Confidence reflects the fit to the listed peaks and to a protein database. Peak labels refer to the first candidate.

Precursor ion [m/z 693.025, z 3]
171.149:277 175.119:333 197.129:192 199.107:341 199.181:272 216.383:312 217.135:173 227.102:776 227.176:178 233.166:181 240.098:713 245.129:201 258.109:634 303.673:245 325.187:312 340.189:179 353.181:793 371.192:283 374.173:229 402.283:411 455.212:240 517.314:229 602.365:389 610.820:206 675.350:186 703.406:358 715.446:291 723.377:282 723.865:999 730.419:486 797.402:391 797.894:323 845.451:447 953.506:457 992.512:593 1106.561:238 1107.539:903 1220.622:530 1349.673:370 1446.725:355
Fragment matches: y_12^2+ = 723.865; y_9 = 1107.539; b_3-H2O = 353.181; internal PE = 227.102; b_2-H2O = 240.098; b_2 = 258.109; y_8 = 992.512; y_10 = 1220.622; y_6 = 730.419; b_8-NH3 = 953.506; y_7 = 845.451; y_3 = 402.283; y_13^2+ = 797.402; y_11 = 1349.673; y_12 = 1446.725; internal PE-CO = 199.107; y_1 = 175.119; b_3 = 371.192; internal LI-CO = 199.181; internal PEIN[+0.9840] = 455.212; y_4 = 517.314; internal FPE = 374.173; y_10^2+ = 610.820; internal FP = 245.129; y_11^2+ = 675.350; internal PEI = 340.189; internal LI = 227.176; internal FP-CO = 217.135
Possible peptides: {"EQLIFPEIN[+0.9840]FDNVDKVR": "near certain"}
Calculated mass: 2076.0528 Da
Share of listed intensity explained: 78%
Bond coverage: 13 of 16
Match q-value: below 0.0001
Protein match: Large ribosomal subunit protein uL5 (rplE, Q8DS25)
Location: 135-151
Order not shown by the fragments: E1-Q2, N12-V13, K15-V16

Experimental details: Organism(s): Streptococcus mutans serotype C. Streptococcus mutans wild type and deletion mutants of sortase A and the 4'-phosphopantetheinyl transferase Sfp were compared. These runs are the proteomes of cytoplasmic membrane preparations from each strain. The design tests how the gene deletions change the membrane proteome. Recorded for this sample: material: cytoplasmic membrane; medium: Terleckyj defined medium; genotype: wild type. The digesting enzyme was trypsin. These spectra were measured on Q Exactive HF.